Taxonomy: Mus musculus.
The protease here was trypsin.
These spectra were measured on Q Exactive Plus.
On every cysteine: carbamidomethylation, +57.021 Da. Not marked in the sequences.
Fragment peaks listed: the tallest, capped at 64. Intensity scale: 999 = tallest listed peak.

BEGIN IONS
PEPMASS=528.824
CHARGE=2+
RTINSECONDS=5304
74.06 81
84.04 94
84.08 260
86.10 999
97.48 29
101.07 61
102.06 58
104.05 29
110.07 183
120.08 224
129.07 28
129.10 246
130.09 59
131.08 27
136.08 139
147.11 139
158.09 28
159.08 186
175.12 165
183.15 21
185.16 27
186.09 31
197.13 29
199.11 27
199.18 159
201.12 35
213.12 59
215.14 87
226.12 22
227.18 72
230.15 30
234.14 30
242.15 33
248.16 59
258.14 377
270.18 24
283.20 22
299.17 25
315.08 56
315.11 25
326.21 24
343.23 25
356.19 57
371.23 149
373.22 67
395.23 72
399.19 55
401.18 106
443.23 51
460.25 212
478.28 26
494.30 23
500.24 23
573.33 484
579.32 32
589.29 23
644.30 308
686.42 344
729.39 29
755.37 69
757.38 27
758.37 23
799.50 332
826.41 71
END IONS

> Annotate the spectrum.
* 175.12 = y1
* 373.22 = y3
* 460.25 = y4
* 573.33 = y5
* 686.42 = y6
* 799.50 = y7
* 159.08 = b2
* 258.14 = b3
* 371.23 = b4
* 158.09 = y1-NH3
* 356.19 = y3-NH3
* 74.06 = a1
* 131.08 = a2
* 230.15 = a3
* 343.23 = a4
* 199.11 = int. PT
* 199.18 = int. LI-CO
* 201.12 = int. LS
* 227.18 = int. LI
* 270.18 = int. GVL
* 86.10 = imm. L/I

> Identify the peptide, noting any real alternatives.
TGVLILSPTR (almost certain)